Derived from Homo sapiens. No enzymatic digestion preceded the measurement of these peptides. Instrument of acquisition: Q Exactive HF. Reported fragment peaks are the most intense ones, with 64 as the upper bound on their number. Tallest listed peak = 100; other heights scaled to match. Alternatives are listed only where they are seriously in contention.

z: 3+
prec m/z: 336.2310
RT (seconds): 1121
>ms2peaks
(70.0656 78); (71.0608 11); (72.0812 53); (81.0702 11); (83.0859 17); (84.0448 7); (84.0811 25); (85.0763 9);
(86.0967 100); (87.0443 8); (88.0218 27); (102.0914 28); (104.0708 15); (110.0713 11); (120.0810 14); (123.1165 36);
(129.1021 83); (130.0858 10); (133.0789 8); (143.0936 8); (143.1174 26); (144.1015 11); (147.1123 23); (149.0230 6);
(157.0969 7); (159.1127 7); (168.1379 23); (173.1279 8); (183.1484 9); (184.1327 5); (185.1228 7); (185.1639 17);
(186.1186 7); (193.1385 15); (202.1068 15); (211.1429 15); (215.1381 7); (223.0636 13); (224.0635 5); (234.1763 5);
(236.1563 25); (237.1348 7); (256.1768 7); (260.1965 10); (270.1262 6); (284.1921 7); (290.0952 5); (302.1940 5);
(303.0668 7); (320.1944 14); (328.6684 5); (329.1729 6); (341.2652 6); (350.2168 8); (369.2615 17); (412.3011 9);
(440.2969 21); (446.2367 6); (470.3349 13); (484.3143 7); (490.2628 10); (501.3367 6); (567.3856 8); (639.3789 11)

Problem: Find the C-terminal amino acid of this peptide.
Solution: K, that is, lysine.

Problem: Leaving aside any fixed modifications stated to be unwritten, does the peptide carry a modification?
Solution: The answer is no.

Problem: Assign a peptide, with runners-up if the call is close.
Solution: RVIAPPLIK, very strong, 99%

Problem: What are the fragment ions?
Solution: 86.0967 Imm-L/I; 129.1021 y1-H2O; 70.0656 Imm-P; 72.0812 Imm-V; 84.0811 Imm-K-NH3; 147.1123 y1; 440.2969 b4; 369.2615 b3; 120.0810 b2-NH3++; 470.3349 y4; 260.1965 y2; 130.0858 y1-NH3; 412.3011 a4; 567.3856 y5; 256.1768 b2; 284.1921 y5++; 341.2652 a3

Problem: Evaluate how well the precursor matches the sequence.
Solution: A theoretical m/z of 336.2306 puts the error at +1.3 ppm.

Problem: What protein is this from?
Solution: Leucine-rich repeat-containing protein 20 (LRRC20, Q8TCA0), residues 161 to 169.